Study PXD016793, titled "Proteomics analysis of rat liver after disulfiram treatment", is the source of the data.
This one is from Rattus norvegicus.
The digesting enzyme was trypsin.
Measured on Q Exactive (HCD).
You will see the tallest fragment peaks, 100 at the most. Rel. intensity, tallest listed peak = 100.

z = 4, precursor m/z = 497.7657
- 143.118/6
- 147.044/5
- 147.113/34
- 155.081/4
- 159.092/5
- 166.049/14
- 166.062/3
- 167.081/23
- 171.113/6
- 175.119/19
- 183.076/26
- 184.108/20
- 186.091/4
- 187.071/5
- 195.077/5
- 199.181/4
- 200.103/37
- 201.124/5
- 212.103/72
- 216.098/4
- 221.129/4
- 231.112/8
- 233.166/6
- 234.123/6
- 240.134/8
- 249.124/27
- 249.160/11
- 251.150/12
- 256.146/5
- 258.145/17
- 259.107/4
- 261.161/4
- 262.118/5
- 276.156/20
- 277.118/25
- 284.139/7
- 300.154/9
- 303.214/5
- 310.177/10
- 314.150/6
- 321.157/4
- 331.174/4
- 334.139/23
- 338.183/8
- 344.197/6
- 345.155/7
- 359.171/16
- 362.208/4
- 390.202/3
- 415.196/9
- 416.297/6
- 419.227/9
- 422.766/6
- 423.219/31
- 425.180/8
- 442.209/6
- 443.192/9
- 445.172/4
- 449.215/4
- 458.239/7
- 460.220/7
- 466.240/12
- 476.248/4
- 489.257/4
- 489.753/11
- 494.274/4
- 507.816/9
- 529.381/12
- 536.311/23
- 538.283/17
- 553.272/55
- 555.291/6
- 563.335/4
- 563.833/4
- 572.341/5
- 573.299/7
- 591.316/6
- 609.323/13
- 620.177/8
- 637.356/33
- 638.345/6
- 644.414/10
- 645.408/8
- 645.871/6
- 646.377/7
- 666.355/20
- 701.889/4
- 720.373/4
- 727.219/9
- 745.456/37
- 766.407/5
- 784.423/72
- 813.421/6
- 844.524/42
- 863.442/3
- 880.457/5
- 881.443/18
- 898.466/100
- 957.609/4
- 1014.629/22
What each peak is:
175.119  y1
338.183  y2
466.240  y3
553.272  y4
666.355  y5
813.421  y6
251.150  b2
494.274  b8(2+)
321.157  y2-NH3
449.215  y3-NH3
898.466  b15-H2O(2+)
159.092  immonium W
Sequence: IHKPDPWLSTFLSQYR
Certainty: 99%
Share of listed intensity explained: 19% | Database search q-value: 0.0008 | Taxon: Rattus norvegicus | Precursor neutral mass: 1987.034 Da